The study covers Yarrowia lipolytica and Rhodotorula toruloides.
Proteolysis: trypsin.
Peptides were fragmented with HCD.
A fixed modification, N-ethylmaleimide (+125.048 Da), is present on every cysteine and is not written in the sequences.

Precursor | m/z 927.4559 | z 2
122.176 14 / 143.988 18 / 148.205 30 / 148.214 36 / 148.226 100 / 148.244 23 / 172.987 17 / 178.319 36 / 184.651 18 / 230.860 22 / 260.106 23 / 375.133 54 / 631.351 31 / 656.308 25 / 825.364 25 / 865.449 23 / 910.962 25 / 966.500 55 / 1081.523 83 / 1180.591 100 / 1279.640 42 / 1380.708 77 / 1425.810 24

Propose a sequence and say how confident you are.
MQDVTVVDTYAGAGGLTR
Certainty: 0.99
Lower-ranked matches: none close

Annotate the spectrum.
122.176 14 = none / 143.988 18 = none / 148.205 30 = none / 148.214 36 = none / 148.226 100 = none / 148.244 23 = none / 172.987 17 = none / 178.319 36 = none / 184.651 18 = none / 230.860 22 = none / 260.106 23 = b2 / 375.133 54 = b3 / 631.351 31 = y7 / 656.308 25 = b6-H2O / 825.364 25 = none / 865.449 23 = y9 / 910.962 25 = none / 966.500 55 = y10 / 1081.523 83 = y11 / 1180.591 100 = y12 / 1279.640 42 = none / 1380.708 77 = y14 / 1425.810 24 = none